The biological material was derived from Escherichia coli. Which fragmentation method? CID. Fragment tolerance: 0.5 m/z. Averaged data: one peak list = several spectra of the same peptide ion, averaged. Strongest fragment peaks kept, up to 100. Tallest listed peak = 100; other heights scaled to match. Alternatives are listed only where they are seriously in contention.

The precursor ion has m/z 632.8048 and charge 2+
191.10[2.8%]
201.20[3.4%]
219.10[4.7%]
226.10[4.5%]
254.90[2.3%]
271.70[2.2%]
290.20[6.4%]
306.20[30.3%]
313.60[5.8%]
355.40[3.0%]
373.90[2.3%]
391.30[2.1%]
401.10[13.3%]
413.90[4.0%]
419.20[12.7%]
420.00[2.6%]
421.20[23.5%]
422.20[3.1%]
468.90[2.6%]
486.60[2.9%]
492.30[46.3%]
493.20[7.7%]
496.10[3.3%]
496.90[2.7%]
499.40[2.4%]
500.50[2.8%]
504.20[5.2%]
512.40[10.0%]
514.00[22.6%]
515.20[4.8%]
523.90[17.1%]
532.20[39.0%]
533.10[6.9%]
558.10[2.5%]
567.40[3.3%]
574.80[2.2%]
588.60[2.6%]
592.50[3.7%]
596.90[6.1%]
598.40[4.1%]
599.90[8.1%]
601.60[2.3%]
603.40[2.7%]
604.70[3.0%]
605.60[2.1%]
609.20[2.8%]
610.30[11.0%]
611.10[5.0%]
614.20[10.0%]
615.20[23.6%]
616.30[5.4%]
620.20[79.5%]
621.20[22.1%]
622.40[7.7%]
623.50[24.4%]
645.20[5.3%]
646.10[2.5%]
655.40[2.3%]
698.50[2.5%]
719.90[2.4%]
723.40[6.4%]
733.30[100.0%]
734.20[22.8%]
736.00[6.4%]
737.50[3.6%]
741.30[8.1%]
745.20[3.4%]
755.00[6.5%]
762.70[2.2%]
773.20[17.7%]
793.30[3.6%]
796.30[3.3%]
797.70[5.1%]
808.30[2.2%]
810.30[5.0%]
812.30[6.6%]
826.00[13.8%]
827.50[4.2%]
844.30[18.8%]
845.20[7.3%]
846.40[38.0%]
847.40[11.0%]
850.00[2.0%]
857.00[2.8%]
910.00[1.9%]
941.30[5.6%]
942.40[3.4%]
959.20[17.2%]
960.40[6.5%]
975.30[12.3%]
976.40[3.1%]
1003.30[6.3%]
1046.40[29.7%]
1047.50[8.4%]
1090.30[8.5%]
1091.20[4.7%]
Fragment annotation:
  306.20 y2
  421.20 y3
  492.30 y4
  620.20 y5
  733.30 y6
  846.40 y7
  975.30 y8
  1046.40 y9
  523.90 y9++
  219.10 b2
  290.20 b3
  419.20 b4
  532.20 b5
  645.20 b6
  773.20 b7
  844.30 b8
  959.20 b9
  1090.30 b10
  401.10 b4-H2O
  941.30 b9-H2O
  191.10 a2
  623.50 precursor-H2O++
  422.20 y3 M+1
  493.20 y4 M+1
  533.10 b5 M+1
  621.20 y5 M+1
  646.10 b6 M+1
  734.20 y6 M+1
  845.20 b8 M+1
  847.40 y7 M+1
  976.40 y8 M+1
  1047.50 y9 M+1
  1091.20 b10 M+1
Best hit: SMAEIIQADMR
Chance of being right: 99%
Mods: none
Molecular formula: C51H89N15O18S2
Bond coverage: 9 of 10
Source protein: Nickel-binding periplasmic protein (nikA, P33590)
Residues: 377-387
Order not shown by the fragments: S1-M2